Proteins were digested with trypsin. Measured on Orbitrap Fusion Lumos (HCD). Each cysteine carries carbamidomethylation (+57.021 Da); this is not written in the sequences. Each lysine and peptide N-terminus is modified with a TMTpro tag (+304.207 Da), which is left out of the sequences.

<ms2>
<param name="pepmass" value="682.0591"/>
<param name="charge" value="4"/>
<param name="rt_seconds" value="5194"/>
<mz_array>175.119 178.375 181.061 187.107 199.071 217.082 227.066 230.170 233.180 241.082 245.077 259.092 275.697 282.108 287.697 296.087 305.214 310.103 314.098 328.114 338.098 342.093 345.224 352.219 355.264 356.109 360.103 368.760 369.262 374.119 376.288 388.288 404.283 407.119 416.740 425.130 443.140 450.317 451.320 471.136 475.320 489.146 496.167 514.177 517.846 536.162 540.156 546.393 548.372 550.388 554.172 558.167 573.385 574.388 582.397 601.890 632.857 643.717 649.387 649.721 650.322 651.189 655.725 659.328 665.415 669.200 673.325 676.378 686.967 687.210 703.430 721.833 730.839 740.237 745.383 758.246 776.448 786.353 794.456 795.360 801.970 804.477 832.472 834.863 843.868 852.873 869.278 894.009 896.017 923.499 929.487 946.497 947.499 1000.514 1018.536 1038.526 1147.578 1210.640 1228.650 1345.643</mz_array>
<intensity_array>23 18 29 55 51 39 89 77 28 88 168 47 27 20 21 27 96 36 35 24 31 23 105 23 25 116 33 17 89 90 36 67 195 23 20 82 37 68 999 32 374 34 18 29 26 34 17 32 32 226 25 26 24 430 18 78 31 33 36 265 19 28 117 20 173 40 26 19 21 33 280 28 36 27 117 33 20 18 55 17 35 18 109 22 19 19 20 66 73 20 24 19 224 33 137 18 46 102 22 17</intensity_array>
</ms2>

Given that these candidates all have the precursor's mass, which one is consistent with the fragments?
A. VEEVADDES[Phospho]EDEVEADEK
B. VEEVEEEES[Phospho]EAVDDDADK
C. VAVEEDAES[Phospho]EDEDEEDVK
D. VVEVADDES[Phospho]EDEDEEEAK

C, namely VAVEEDAES[Phospho]EDEDEEDVK. Matched b and y fragment ions: 4 for A, 2 for B, 15 for C and 2 for D.

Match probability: 0.99
Assigned peaks: int. ED-CO 217.082; int. ED-H2O 227.066; int. EE-H2O 241.082; int. ED 245.077; int. EE 259.092; y2++ 275.697; intact tag 305.214; int. DED-H2O 342.093; int. EED-H2O 356.109; int. DED 360.103; int. EED 374.119; a1+ 376.288; b1+ 404.283; y1+ 451.320; b2+ 475.320; int. EDED 489.146; a3+ 546.393; y2+ 550.388; b3+ 574.388; y3+ 665.415; b4+ 703.430; y4-H2O+ 776.448; y4+ 794.456; a5+ 804.477; b5+ 832.472; y5+ 923.499; b6-H2O+ 929.487; b6+ 947.499; b7+ 1018.536; y6+ 1038.526; b8+ 1147.578; b10-H3PO4+ 1345.643